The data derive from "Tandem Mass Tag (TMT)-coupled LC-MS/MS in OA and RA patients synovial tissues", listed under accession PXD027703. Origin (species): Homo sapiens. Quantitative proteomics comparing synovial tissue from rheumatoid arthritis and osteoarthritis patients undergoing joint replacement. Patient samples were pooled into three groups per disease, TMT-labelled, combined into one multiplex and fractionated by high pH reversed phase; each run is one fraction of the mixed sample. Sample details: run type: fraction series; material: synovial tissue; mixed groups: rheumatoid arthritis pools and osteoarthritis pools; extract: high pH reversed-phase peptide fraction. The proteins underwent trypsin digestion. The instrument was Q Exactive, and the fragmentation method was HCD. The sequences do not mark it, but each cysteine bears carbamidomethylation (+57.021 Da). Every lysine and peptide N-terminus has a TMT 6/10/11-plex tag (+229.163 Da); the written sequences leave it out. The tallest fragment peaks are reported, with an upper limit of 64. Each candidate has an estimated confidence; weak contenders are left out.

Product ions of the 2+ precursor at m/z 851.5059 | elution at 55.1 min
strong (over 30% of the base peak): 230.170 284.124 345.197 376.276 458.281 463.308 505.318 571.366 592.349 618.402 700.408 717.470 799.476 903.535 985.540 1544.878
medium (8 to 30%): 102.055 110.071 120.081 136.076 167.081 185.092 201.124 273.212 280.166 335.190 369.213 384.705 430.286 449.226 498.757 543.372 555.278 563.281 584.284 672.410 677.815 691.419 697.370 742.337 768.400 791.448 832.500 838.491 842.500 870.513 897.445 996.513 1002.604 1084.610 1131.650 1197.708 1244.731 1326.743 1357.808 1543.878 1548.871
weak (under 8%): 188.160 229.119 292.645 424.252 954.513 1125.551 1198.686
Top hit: DLLEVADVLEK, probability 99%
Formula: C71[13C]8H134N14[15N]2O24
Theoretical neutral mass: 1700.9966 Da
Error: +0.4 ppm
Explained intensity: 65%
Backbone bonds with an ion: 10 of 10
Protein's organism: Homo sapiens
Measured neutral mass: 1700.997 Da
Assigned peaks: 376.276 y1, 505.318 y2, 618.402 y3, 717.470 y4, 832.500 y5, 903.535 y6, 1002.604 y7, 1131.650 y8, 1244.731 y9, 1357.808 y10, 345.197 b1, 458.281 b2, 571.366 b3, 700.408 b4, 799.476 b5, 870.513 b6, 985.540 b7, 1084.610 b8, 1326.743 b10, 430.286 a2, 543.372 a3, 672.410 a4, 842.500 precursor-H2O++, 201.124 int. EV-CO, 229.119 int. EV, 102.055 imm E, 230.170 whole tag